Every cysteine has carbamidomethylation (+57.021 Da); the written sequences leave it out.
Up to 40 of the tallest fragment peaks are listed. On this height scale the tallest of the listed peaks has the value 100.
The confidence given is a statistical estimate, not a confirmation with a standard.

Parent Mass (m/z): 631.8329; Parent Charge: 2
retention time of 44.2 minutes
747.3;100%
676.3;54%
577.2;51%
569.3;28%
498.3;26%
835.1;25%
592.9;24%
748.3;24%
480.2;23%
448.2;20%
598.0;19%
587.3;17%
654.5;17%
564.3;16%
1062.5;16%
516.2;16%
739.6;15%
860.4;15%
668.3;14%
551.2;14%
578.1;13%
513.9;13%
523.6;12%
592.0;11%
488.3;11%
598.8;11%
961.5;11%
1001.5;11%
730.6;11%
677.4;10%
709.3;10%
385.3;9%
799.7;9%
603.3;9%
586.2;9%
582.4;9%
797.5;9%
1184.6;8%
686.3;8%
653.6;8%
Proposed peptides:
1. SITTLAVEDASR, 0.50
2. SITTIAVEDASR, 0.50
Mass alone cannot separate the I and L versions.
Labelled peaks (top candidate): [(385.3, "b_4-H2O"), (448.2, "y_4"), (488.3, "a_5"), (498.3, "b_5-H2O"), (516.2, "b_5"), (569.3, "b_6-H2O"), (577.2, "y_5"), (578.1, "y_5 13C"), (587.3, "b_6"), (668.3, "b_7-H2O"), (676.3, "y_6"), (677.4, "y_6 13C"), (686.3, "b_7"), (747.3, "y_7"), (748.3, "y_7 13C"), (860.4, "y_8"), (961.5, "y_9"), (1001.5, "b_10"), (1062.5, "y_10")]

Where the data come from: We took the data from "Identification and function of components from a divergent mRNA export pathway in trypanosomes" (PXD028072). The sample was prepared from Trypanosoma cruzi Dm28c. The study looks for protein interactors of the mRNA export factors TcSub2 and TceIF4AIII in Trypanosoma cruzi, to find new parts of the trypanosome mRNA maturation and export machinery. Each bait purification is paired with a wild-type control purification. Digestion of the proteins employed trypsin. For these measurements the instrument was LTQ Orbitrap XL ETD. Fragments were measured at unit resolution, so match them within 0.5 m/z.